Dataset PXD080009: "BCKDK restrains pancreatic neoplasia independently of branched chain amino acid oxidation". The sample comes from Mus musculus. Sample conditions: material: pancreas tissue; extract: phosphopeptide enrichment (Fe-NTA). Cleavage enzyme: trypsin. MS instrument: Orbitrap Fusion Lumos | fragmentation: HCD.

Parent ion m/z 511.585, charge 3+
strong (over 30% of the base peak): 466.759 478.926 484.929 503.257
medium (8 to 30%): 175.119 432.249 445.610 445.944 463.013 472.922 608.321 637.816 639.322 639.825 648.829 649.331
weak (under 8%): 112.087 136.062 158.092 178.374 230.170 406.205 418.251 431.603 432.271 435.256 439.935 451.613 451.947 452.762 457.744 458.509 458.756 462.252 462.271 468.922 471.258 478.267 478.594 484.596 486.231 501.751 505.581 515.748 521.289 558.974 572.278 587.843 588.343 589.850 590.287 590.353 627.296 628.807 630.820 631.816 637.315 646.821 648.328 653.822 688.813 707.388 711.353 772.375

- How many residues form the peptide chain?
  Length: 11 residues.

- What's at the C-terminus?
  Arginine (R)

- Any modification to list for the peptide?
  Yes; a TMTpro tag on the N-terminus and phosphorylation on S6.

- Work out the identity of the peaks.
  175.119 -> y1+ | 406.205 -> y4+ | 503.257 -> y5+ | 521.289 -> b2+ | 608.321 -> b3+ | 707.388 -> b4+ | 432.249 -> b5++ | 515.748 -> b6++ | 158.092 -> y1-NH3+ | 486.231 -> y5-NH3+ | 572.278 -> y6-H3PO4+ | 457.744 -> y9-H3PO4++ | 466.759 -> b6-H3PO4++ | 627.296 -> b9-H2O++ | 478.926 -> parent-H3PO4+++ | 505.581 -> parent-H2O+++ | 112.087 -> imm R-NH3

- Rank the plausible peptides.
  1. [TMTpro]-SESVRS[Phospho]PGSSR	0.99

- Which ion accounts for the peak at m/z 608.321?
  m/z: 608.321 | Ion: b3+ | Description: the first 3 residues (SES), charge 1+

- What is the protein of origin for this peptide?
  Ladinin-1 (Lad1, P57016), residues 429 to 439.

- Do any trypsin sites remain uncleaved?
  1 missed, following R5.

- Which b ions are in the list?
  b2, b3, b4, b5 and b6.